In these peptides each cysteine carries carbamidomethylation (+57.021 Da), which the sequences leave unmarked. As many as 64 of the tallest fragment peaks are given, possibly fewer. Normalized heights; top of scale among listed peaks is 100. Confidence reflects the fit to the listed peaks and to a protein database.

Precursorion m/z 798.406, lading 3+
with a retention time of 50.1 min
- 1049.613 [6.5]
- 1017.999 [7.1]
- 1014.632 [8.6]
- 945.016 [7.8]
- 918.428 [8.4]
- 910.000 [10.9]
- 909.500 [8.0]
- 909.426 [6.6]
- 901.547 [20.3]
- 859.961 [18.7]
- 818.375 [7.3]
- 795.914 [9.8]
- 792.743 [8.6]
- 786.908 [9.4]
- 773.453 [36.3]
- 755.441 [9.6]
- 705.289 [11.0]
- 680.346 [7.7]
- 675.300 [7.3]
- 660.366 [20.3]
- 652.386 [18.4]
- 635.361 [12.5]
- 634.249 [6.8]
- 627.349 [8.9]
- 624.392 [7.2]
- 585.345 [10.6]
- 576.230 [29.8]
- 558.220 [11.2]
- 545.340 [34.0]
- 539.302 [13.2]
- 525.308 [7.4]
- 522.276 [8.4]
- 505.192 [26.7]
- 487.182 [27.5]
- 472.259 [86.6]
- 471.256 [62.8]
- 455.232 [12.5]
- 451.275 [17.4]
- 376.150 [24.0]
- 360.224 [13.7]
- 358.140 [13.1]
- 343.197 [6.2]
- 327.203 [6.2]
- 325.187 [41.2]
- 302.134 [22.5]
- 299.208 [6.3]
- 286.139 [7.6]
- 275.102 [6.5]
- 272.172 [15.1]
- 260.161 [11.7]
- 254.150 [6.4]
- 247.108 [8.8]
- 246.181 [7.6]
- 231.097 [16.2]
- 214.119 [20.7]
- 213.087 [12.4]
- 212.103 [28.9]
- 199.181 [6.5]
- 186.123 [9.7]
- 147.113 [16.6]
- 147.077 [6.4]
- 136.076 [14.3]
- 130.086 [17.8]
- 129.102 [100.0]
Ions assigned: y1-H2O 129.10; y7 773.45; y5 545.34; b5 576.23; b4-H2O 487.18; b4 505.19; b3 376.15; internal TEA 302.13; internal NV 214.12; y8 901.55; y6 660.37; y15²⁺ 859.96; y1-NH3 130.09; y8²⁺ 451.28; y1 147.11; internal TE 231.10; imm. Y 136.08; y3 360.22; b3-H2O 358.14; internal TE-H2O 213.09; b5-H2O 558.22; y16²⁺+i 910.00; y14²⁺ 795.91; internal GK 186.12; y7-H2O 755.44; y14-H2O²⁺ 786.91; a2 247.11; y9 1014.63; b8 918.43; y16²⁺ 909.50; y17²⁺ 945.02; y2 246.18; internal LDG 286.14; b6 675.30; b2 275.10; internal AVK 299.21; y3-NH3 343.20
Possible peptides:
1) (pyro)-QYTEAVKDCTEALKLDGKNVK 0.99
Modifications: cyclisation to pyroglutamate on the N-terminus; Molecular formula: C103H169N27O36S; Share of listed intensity explained: 60%; Bond coverage: 15 of 20; Source protein: Mitochondrial import receptor subunit TOM34 (TOMM34, Q15785)

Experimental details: Organism of origin: Homo sapiens. Sample details: clinical group: histologically normal; time: fetal; material: ovary; extract: basic reversed-phase peptide fractionation; method: basic reversed-phase fractionation, LTQ Orbitrap Elite; fraction: 07. The sample was digested using trypsin. Tandem mass spectra were obtained by HCD.